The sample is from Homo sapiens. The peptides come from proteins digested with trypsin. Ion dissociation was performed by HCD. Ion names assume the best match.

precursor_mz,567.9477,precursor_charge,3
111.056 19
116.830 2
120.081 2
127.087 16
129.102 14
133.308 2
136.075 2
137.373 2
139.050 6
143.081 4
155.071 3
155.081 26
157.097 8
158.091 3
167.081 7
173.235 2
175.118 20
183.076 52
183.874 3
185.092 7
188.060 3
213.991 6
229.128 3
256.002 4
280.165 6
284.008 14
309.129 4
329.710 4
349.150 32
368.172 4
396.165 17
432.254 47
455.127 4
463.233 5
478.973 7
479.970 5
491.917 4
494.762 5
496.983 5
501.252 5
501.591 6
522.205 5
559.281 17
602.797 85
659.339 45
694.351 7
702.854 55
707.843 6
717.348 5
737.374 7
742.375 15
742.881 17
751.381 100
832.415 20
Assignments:
y14^2	751.381
y11^2	602.797
y13^2	702.854
b2-H2O	183.076
y4	432.254
y12^2	659.339
internal-GP	155.081
y8	832.415
y1	175.118
y14-H2O^2 M+1	742.881
y10^2	559.281
internal-GP-CO	127.087
y14-H2O^2	742.375
internal-PS-CO	157.097
internal-PS-H2O	167.081
internal-PS	185.092
y9^2	494.762
y7-H2O	717.348
y2-NH3	229.128
y1-NH3	158.091
Possible sequences:
* (ac)-TGPSLSERPTSDSVAR (confidence 99%)
Modified residues: acetylation on the N-terminus | Molecular formula: C69H116N22O28 | Calculated mass: 1700.8329 Da | Explained intensity: 71% | Bonds covered: 9 of 15 | From protein: Ras association domain-containing protein 8 (RASSF8, Q8NHQ8) | Taxon: Homo sapiens | Measured neutral mass: 1700.821 Da | Stretches of unproven order: T1-G2, P9-D12, S13-A15